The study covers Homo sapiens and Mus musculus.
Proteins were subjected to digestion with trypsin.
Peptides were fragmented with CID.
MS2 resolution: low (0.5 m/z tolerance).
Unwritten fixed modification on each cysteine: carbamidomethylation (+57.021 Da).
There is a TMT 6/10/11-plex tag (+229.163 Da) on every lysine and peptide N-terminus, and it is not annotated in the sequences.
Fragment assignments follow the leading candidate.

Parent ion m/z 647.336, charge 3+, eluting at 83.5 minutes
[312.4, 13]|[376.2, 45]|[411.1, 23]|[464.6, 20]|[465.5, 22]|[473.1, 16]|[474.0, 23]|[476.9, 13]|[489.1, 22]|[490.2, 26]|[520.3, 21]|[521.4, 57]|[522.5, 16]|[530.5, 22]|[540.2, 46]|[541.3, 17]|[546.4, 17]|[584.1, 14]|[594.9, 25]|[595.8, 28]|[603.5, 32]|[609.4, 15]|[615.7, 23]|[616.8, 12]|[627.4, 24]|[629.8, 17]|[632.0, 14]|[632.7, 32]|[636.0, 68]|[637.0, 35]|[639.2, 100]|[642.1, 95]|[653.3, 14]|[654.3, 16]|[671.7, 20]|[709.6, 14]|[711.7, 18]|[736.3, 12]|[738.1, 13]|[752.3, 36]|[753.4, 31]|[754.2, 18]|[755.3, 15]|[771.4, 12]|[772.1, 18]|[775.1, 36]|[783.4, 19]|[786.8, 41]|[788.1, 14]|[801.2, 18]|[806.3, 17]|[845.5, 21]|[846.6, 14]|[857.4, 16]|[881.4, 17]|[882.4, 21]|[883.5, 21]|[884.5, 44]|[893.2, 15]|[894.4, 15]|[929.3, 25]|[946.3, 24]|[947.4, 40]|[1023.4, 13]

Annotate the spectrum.
411.1: y3 +VHR; 540.2: y4 +E; 653.3: y5 +I; 752.3: y6 +V; 881.4: y7 +E; 584.1: y10^2 +ATL; 946.3: b7; 474.0: b7^2; 530.5: b8^2 +L; 594.9: b9^2 +E; 521.4: b8-H2O^2; 541.3: y4 M+1

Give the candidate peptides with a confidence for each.
QGEDDATLEVIEVHR [99%]